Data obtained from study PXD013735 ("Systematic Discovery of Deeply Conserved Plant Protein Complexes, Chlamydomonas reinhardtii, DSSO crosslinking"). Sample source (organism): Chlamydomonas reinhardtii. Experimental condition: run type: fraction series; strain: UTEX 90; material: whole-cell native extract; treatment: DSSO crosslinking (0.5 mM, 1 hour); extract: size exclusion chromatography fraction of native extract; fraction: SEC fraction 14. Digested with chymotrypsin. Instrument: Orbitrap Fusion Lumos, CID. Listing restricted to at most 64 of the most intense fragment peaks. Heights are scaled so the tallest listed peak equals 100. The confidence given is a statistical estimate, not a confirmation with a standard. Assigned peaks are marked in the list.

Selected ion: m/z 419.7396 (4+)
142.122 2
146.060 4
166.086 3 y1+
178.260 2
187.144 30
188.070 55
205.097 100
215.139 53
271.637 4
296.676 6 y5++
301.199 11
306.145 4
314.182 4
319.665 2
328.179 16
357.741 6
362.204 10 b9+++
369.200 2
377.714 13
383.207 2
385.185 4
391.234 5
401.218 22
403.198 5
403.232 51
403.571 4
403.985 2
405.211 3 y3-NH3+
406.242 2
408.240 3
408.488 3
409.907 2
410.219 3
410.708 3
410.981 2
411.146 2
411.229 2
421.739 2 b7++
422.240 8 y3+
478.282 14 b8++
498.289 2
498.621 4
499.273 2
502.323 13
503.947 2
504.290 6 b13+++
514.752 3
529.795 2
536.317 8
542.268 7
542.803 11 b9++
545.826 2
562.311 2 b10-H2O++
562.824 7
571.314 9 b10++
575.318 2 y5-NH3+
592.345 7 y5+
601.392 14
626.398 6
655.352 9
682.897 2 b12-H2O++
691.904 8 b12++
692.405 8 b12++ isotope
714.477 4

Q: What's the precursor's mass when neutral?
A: 1674.929 Da, found by subtracting 1.00728 from the m/z and multiplying the difference by 4.

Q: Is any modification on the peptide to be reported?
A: No, none.

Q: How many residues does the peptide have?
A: The peptide has 14 residues.

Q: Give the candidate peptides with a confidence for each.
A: VKRDELTLEGIKQF
Chance of being right: 0.99

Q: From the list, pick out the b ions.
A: b7, b8, b9, b10, b12 and b13.

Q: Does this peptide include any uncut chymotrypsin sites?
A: The peptide has 2, after L6 and L8.

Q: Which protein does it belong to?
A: RNA helicase (CHLRE_06g298650v5, A0A2K3DQS2), residues 294 to 307; it is shared, with other genes numbering 1.